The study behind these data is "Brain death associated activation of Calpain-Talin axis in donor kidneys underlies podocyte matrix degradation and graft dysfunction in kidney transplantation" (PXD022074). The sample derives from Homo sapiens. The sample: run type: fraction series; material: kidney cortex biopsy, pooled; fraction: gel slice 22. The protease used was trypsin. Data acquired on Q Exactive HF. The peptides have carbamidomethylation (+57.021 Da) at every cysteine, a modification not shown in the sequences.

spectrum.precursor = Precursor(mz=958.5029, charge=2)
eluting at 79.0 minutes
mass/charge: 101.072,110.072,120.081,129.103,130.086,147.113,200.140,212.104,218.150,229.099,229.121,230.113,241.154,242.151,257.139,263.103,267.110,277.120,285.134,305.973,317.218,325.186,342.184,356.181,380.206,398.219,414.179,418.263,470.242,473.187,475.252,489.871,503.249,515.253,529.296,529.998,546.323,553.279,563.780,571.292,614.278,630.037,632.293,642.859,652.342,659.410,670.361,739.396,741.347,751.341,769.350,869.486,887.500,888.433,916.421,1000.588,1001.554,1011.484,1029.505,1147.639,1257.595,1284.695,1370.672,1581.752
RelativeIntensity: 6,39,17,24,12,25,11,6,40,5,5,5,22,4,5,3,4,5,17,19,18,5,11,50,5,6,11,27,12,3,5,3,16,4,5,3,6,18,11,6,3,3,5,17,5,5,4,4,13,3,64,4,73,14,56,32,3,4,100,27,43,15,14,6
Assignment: (+27.99)-VLDFEHFLPMLQTVAK, good, 90%
Modified residues: formylation on the N-terminus; Molecular formula: C90H138N20O24S; Calculated monoisotopic mass: 1914.9914 Da; Share of listed intensity explained: 89%; Backbone bonds with an ion: 14 of 15; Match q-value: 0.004; Observed mass: 1914.991 Da; Stretches of unproven order: V1-L2
Peak labels:
147.11	y1
218.15	y2
317.22	y3
418.26	y4
546.32	y5
659.41	y6
887.50	y8
1000.59	y9
1147.64	y10
1284.70	y11
642.86	y11++
241.15	b2
356.18	b3
503.25	b4
632.29	b5
769.35	b6
916.42	b7
1029.51	b8
515.25	b8++
563.78	b9++
1257.60	b10
1370.67	b11
129.10	y1-H2O
130.09	y1-NH3
200.14	y2-H2O
529.30	y5-NH3
869.49	y8-H2O
614.28	b5-H2O
751.34	b6-H2O
1011.48	b8-H2O
475.25	a4
212.10	int QT-H2O
229.10	int PM
230.11	int QT
242.15	int LQ
257.14	int HF-CO
263.10	int DF
267.11	int EH
277.12	int FE
285.13	int HF
342.18	int LPM
398.22	int HFL
414.18	int FEH
470.24	int PMLQ
571.29	int PMLQT
670.36	int PMLQTV
101.07	imm. Q
110.07	imm. H
120.08	imm. F